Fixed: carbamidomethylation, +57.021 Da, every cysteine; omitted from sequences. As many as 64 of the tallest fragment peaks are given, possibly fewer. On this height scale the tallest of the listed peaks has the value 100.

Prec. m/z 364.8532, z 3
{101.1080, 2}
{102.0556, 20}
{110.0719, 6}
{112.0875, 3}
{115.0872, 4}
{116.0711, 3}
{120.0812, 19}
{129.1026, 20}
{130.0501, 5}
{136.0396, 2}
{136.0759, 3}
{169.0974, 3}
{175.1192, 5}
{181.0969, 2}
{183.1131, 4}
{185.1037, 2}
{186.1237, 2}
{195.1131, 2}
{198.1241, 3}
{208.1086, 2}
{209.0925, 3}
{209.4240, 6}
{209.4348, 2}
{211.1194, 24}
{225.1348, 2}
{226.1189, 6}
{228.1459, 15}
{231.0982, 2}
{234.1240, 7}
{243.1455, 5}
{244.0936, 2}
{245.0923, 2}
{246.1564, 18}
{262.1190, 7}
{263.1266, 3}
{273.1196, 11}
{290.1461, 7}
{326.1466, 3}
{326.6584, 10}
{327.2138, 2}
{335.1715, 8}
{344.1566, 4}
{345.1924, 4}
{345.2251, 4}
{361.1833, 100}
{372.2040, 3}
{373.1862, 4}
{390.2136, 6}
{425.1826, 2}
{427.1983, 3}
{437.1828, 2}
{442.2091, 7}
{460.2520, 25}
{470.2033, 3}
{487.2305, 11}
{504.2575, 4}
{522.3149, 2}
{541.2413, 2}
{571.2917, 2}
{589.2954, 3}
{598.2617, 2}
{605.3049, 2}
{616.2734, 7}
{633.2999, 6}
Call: KNFNEVARD
Confidence in the match: very high, 99%
Other candidates: n/a
Error: +1.6 ppm
Explained intensity: 61%
Bonds covered: 6 of 8
Residues the ladder does not order: K1-N2, R8-D9
Assigned peaks:
290.15	y2
361.18	y3
181.10	y3 2+
460.25	y4
589.30	y5
243.15	b2
390.21	b3
504.26	b4
633.30	b5
273.12	y2-NH3
344.16	y3-NH3
225.13	b2-H2O
226.12	b2-NH3
372.20	b3-H2O
373.19	b3-NH3
487.23	b4-NH3
616.27	b5-NH3
101.11	a1
605.30	a5
228.15	internal-AR
234.12	internal-NF-CO
244.09	internal-NE
262.12	internal-NF
327.21	internal-VAR
102.06	immonium E
112.09	immonium R-NH3
120.08	immonium F

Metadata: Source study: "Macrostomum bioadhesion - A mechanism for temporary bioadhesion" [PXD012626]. Sample origin: Macrostomum lignano. Experimental condition: strain: DV1; material: tail tissue; extract: deglycosylated. Protease: Lys-N. Acquired on Q Exactive with HCD.